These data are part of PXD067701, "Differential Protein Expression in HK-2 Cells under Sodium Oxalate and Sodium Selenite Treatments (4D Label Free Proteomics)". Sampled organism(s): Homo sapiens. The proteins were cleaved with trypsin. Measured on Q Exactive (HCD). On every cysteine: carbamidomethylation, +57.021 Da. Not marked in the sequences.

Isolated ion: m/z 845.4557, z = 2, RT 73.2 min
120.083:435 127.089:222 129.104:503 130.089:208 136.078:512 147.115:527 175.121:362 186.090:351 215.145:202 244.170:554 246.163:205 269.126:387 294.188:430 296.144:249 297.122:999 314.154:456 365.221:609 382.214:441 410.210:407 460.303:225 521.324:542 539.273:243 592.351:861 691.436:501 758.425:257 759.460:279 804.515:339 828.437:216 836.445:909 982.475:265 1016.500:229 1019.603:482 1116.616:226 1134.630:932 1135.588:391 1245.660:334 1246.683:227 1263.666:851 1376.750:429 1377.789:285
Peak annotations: 120.083 is immonium F, 129.104 is y1-H2O+, 130.089 is y1-NH3+, 147.115 is y1+, 186.090 is b2+, 294.188 is y2+, 296.144 is b4-H2O+, 297.122 is b4-NH3+, 314.154 is b4+, 365.221 is y3+, 410.210 is b5-NH3+, 521.324 is y5+, 592.351 is y6+, 804.515 is y8+, 836.445 is parent-H2O++, 982.475 is b10-NH3+, 1019.603 is y10+, 1116.616 is y11-H2O+, 1134.630 is y11+, 1245.660 is y12-H2O+, 1263.666 is y12+, 1376.750 is y13+
Interpretation: QGGALEDSQLVAGVAFK [near certain]
Modifications: none | Elemental formula: C74H120N20O25 | Calculated monoisotopic mass: 1688.8733 Da | Precursor mass error: +13.9 ppm | Organism: Homo sapiens | Termini: one end was not made by the enzyme